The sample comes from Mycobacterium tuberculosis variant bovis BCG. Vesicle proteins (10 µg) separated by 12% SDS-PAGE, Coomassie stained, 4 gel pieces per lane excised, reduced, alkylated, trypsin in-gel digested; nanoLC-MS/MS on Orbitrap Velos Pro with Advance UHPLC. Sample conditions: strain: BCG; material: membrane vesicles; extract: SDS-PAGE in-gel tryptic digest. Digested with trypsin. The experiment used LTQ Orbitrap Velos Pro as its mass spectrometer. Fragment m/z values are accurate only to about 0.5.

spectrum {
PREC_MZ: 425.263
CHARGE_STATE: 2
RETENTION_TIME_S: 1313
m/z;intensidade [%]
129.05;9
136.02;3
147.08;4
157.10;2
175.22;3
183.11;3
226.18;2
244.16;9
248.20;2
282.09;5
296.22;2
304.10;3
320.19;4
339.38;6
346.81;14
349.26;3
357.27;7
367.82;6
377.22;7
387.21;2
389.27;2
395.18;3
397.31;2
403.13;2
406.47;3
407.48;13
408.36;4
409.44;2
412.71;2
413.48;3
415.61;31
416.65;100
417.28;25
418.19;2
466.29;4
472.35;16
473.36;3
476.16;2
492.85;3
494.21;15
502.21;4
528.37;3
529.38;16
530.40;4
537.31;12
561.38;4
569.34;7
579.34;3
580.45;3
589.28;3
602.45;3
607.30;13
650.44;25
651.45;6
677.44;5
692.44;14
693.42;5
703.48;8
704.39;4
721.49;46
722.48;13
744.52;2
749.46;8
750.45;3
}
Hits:
#1 KALAAFTK (0.99)
Chemical formula: C40H68N10O10
Cleavages seen: 7 of 7
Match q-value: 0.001
Source protein: Bifunctional NAD(P)H-hydrate repair enzyme Nnr (nnr, P9WF11)
Position in protein: 94-101
Peak annotations:
416.65  p-H2O²⁺
721.49  y7
650.44  y6
722.48  y7+i
537.31  y5
129.05  y1-H2O
377.22  y3-H2O
651.45  y6+i
147.08  y1
466.29  y4
395.18  y3
602.45  b6
183.11  b2-NH3
248.20  y2
296.22  b3-NH3